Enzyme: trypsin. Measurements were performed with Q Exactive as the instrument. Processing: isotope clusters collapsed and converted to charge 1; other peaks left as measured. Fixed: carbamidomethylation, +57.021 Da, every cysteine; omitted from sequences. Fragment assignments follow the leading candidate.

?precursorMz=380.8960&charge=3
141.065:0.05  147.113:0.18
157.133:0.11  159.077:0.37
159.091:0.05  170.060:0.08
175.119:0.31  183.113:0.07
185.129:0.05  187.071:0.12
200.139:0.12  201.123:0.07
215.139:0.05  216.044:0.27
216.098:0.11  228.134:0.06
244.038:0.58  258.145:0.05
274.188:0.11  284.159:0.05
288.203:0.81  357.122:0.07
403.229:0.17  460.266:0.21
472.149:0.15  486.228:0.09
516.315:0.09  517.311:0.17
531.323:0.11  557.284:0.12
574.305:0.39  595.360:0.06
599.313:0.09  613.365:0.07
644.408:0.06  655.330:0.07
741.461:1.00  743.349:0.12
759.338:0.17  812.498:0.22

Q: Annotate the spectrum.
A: y6 (741.461), y7 (812.498), y1 (147.113), b2 (216.098), y4 (531.323), y5 (644.408), y2-H2O (258.145)

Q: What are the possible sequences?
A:
1. TNLAPIRVEK [0.99]

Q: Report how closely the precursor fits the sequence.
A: The m/z calculates to 380.8960, so the error is -0.1 ppm.

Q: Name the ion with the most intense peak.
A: The signal at m/z 741.461 is annotated y6: the last 6 residues (PIRVEK), charge 1+.

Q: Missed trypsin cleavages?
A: 1 missed: after R7.

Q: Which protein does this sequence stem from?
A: SRRM2 protein homolog rsr-2 (rsr-2, Q9U213), residues 377 to 386.